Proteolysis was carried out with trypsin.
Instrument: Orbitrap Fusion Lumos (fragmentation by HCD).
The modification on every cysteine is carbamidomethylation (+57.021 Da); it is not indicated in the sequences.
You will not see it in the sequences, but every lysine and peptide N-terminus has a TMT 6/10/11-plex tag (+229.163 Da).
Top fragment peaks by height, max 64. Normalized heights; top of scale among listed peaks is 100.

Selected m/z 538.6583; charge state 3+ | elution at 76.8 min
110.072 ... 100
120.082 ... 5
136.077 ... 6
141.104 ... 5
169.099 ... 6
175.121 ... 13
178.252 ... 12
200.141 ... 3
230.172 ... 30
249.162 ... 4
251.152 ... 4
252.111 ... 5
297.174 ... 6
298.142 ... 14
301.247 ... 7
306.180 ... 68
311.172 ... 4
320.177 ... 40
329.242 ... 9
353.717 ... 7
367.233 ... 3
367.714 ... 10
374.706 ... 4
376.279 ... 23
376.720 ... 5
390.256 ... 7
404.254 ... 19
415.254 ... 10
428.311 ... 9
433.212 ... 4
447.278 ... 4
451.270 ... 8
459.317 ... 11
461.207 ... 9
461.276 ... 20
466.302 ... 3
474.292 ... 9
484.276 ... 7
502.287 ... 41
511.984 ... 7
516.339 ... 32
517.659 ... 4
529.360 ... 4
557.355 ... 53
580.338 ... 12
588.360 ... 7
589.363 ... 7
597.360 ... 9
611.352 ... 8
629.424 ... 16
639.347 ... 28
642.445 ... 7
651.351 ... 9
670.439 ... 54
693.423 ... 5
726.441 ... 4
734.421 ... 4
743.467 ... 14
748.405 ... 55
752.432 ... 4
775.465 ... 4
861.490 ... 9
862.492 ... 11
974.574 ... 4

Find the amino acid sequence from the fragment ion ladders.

The neutral mass calculated from the precursor m/z 538.6583 and charge 3+ is 1612.953 Da.

We read the y series from the C-terminus, starting from water plus a proton (19.018):
y1 376.279: +357.261 = K(+229.16)
y3 580.338: +204.059 = a gap that could be G + M(+15.99)
y4 693.423: +113.085 = L/I
Between the last y ion and the whole peptide (MH+): 920.54 = unidentified residues

b ions in order from the N-terminus, measured from a proton (1.007):
b1 329.242: +328.235 = V with the terminal +229.16
b2 428.311: +99.069 = V
b3 557.355: +129.044 = E
b4 670.439: +113.084 = L/I

The complement of y 693.423 lies 251.11 from b 670.439: a gap that could be H + N

The steps fix VVEL(251.11 Da)L(204.059 Da)K, where a mass stands for residues that they leave open. Leu and Ile weigh the same, so both are written L.

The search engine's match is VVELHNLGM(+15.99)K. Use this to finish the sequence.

HN accounts for the 251.11 gap (calc. 251.102).
GM(+15.99) accounts for the 204.059 gap (calc. 204.057).
The whole peptide comes to 1612.938 Da, against 1612.953 measured.

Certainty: confident
Matched peaks:
mz,ion
376.279,y1
580.338,y3
693.423,y4
329.242,b1
428.311,b2
557.355,b3
670.439,b4
404.254,b5 2+
461.276,b6 2+
459.317,y2-CH4SO
516.339,y3-CH4SO
629.424,y4-CH4SO
743.467,y5-CH4SO
301.247,a1
529.360,a3
642.445,a4
110.072,immonium H
230.172,intact tag